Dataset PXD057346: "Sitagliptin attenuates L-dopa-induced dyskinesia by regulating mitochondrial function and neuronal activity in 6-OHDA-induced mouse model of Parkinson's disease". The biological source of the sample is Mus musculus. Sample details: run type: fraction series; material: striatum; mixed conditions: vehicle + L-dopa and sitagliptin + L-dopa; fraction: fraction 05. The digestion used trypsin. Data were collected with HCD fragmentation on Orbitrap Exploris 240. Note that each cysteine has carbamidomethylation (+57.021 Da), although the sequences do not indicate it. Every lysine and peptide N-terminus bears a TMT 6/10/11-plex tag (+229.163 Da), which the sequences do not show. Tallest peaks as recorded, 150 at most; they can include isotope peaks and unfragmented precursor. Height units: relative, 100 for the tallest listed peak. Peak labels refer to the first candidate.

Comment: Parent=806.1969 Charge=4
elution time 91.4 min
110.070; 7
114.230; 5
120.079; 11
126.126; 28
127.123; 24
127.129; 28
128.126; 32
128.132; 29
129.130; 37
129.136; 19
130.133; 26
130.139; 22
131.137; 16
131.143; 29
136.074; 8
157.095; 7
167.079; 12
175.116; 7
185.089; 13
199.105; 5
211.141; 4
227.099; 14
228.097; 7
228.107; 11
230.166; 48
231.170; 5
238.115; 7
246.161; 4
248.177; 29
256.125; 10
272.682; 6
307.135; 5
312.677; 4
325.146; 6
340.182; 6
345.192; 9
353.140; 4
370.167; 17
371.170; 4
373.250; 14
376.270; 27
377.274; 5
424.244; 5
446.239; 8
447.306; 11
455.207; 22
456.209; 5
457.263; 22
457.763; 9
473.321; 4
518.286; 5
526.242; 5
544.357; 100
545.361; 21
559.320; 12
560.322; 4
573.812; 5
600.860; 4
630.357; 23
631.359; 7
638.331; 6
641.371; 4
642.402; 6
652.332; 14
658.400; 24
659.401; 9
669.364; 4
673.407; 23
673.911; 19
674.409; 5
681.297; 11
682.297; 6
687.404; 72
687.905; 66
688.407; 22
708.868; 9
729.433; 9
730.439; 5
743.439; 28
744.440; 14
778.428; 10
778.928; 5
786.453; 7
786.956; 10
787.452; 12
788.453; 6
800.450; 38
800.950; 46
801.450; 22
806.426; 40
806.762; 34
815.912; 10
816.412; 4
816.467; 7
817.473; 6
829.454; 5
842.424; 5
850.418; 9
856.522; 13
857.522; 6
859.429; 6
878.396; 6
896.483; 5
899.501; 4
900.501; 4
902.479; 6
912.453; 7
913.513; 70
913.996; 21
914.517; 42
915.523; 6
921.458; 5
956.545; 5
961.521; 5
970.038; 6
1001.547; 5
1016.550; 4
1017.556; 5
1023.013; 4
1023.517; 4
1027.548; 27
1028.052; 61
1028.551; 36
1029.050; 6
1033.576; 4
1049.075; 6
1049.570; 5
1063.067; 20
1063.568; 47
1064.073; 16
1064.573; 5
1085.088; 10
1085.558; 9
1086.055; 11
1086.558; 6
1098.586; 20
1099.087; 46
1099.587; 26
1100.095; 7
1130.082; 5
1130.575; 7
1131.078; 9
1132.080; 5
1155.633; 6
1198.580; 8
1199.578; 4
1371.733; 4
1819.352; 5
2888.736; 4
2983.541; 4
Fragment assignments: y1 376.270, y2 447.306, y3 544.357, y3++ 272.682, y4 658.400, y5 729.433, y6 816.467, y7 913.513, y7++ 457.263, b1 345.192, b2 446.239, b3 559.320, b4 630.357, b5 743.439, b6 856.522, b7 1016.550, b8++ 687.404, b10++ 800.450, b13++ 970.038, b14++ 1027.548, b15++ 1063.067, b16++ 1098.586, y4-NH3 641.371, y7-NH3 896.483, b13-NH3++ 961.521, internal-PS-CO 157.095, internal-PS-H2O 167.079, internal-PS 185.089, internal-PE-CO 199.105, internal-IP 211.141, internal-PE 227.099, internal-PSA-H2O 238.115, internal-PSA 256.125, internal-PEL 340.182, internal-PSAN 370.167, internal-PELN(deam) 455.207, internal-CK 518.286, internal-PELN(deam)A 526.242, internal-PEPELN(deam) 681.297, cleaved tag 230.166, reporter ion 126.126, reporter ion 127.123, reporter ion 127.129, reporter ion 128.126, reporter ion 128.132, reporter ion 129.130, reporter ion 129.136, reporter ion 130.133, reporter ion 130.139, reporter ion 131.137, reporter ion 131.143, cleaved tag isotope 231.170, internal-PSAN isotope 371.170, y1 isotope 377.274, internal-PELN(deam) isotope 456.209, y7++ isotope 457.763, y3 isotope 545.361, b3 isotope 560.322, b4 isotope 631.359, y4 isotope 659.401, internal-PEPELN(deam) isotope 682.297, b8++ isotope 687.905, b8++ 2nd isotope 688.407, y5 isotope 730.439, b5 isotope 744.440, b10++ isotope 800.950, b10++ 2nd isotope 801.450, y6 isotope 817.473, b6 isotope 857.522, y7 isotope 914.517, y7 2nd isotope 915.523, b14++ isotope 1028.052, b14++ 2nd isotope 1028.551, b14++ 3rd isotope 1029.050, b15++ isotope 1063.568, b15++ 2nd isotope 1064.073, b15++ 3rd isotope 1064.573, b16++ isotope 1099.087, b16++ 2nd isotope 1099.587, b16++ 3rd isotope 1100.095
Possible peptides:
- DTIALLCKPEPELN(deam)AAIPSANPAK, strong, 95%
Formula: C135[13C]12H244N31[15N]3O43S
Theoretical neutral mass: 3220.7986 Da
Mass error: -12.4 ppm
Cleavages seen: 20 of 23
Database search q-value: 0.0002
From protein: Programmed cell death 6-interacting protein (Pdcd6ip, Q9WU78)
Taxon: Mus musculus
Order taken from the database: P9-E10, P11-L13